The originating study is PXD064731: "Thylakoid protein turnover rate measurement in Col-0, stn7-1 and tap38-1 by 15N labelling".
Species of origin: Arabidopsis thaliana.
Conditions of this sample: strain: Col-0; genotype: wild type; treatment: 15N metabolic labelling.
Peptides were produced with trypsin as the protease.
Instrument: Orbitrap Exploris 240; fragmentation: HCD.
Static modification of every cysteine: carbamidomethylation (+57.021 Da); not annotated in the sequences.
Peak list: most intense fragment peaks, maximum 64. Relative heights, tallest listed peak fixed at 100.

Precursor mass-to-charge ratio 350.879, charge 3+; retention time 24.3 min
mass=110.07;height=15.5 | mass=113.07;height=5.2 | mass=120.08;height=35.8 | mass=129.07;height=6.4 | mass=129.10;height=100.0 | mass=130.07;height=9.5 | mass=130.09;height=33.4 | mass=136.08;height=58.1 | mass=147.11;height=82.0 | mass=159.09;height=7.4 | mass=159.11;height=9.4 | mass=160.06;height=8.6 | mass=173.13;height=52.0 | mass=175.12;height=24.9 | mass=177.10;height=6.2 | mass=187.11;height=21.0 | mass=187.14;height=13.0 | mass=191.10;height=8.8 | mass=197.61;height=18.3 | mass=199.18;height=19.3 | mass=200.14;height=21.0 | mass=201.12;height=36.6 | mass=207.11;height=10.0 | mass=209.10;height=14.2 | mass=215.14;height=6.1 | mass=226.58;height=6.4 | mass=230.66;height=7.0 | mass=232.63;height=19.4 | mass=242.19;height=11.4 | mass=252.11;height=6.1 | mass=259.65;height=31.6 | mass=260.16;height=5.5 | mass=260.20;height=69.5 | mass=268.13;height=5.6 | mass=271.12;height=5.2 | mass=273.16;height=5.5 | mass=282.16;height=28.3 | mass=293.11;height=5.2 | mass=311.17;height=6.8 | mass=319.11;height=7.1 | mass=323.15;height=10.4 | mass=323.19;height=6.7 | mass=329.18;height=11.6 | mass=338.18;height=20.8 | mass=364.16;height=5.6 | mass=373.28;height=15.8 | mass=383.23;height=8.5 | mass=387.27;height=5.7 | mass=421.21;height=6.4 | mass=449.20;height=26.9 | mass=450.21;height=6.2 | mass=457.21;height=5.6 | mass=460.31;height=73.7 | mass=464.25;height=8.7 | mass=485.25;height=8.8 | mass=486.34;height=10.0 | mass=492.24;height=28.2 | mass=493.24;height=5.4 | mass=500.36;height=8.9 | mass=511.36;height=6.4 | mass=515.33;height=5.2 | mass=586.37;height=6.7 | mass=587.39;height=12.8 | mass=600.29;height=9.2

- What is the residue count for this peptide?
  Residues: 9.

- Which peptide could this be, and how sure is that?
  AKEYVSLLK (99%)

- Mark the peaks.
  129.10 [y1-H2O]; 130.09 [y1-NH3]; 136.08 [immonium Y]; 147.11 [y1]; 187.14 [y3++]; 200.14 [b2]; 230.66 [y4++]; 242.19 [y2-H2O]; 260.20 [y2]; 311.17 [b3-H2O]; 329.18 [b3]; 373.28 [y3]; 421.21 [int KEY]; 460.31 [y4]; 464.25 [a4]; 492.24 [b4]